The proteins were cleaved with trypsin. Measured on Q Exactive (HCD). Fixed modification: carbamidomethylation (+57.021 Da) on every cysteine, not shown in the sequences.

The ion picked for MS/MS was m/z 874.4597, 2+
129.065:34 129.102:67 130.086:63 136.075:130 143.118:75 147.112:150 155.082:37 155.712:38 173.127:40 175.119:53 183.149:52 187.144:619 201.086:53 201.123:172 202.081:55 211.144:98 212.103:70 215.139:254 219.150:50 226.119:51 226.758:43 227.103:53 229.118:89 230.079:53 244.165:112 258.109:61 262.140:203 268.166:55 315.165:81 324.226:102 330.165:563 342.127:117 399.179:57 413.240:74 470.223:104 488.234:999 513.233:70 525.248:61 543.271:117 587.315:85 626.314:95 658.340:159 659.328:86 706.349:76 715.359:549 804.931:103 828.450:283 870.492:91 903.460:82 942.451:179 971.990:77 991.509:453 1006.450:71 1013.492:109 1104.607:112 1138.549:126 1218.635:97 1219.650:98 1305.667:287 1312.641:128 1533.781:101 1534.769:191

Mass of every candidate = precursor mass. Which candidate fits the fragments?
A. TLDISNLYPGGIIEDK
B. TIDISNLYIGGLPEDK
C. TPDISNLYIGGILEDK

Answer: B (TIDISNLYIGGLPEDK). Matched b and y fragment ions: 10 for A, 12 for B and 2 for C.

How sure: 0.99
Labelled peaks: 129.10 (y1-H2O); 130.09 (y1-NH3); 136.08 (immonium Y); 147.11 (y1); 173.13 (internal IS-CO); 183.15 (internal LP-CO); 187.14 (a2); 201.12 (internal IS); 202.08 (internal SN); 211.14 (internal LP); 215.14 (b2); 227.10 (internal PE); 229.12 (internal ID); 262.14 (y2); 268.17 (internal GLP); 315.17 (internal ISN); 330.17 (b3); 342.13 (internal PED); 470.22 (y4-H2O); 488.23 (y4); 626.31 (b6-H2O); 658.34 (y6); 715.36 (y7); 828.45 (y8); 991.51 (y9); 1218.64 (y11); 1305.67 (y12); 1533.78 (y14)